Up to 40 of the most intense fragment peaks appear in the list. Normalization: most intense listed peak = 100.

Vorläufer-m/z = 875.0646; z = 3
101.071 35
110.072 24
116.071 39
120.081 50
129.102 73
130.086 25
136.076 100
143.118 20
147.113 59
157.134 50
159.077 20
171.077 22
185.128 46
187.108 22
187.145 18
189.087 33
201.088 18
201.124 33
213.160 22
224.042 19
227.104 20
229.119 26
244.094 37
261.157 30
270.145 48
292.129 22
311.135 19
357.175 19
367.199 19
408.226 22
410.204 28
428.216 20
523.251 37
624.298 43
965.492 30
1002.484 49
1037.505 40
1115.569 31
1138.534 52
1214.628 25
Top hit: STVSAFSEQYQQETGDQLTDFNK (confidence 0.90)
PTMs: none; Chemical formula: C112H167N29O44; Explained intensity: 63%; Cleavages seen: 8 of 22; From protein: NH(3)-dependent NAD(+) synthetase (nadE, A0A165B154); Protein positions: 110-132; Taxon: Bacillus subtilis; Residues the ladder does not order: S1-T2, V3-E13, G15-L18
Fragment annotation:
| m/z | ion |
|---|---|
| 147.113 | y1 |
| 261.157 | y2 |
| 408.226 | y3 |
| 523.251 | y4 |
| 624.298 | y5 |
| 1037.505 | y9 |
| 1138.534 | y10 |
| 189.087 | b2 |
| 129.102 | y1-H2O |
| 130.086 | y1-NH3 |
| 171.077 | b2-H2O |
| 270.145 | b3-H2O |
| 357.175 | b4-H2O |
| 428.216 | b5-H2O |
| 159.077 | internal-SA |
| 187.108 | internal-VS |
| 201.124 | internal-TV |
| 244.094 | internal-DQ |
| 292.129 | internal-QY |
| 101.071 | imm(Q) |
| 120.081 | imm(F) |
| 136.076 | imm(Y) |

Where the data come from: Source organism: Bacillus subtilis subsp. subtilis str. 168. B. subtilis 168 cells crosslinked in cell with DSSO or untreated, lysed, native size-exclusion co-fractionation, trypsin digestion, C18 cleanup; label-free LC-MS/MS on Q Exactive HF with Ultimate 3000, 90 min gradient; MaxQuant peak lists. Sample details: strain: 168. Peptides were generated by digestion with trypsin.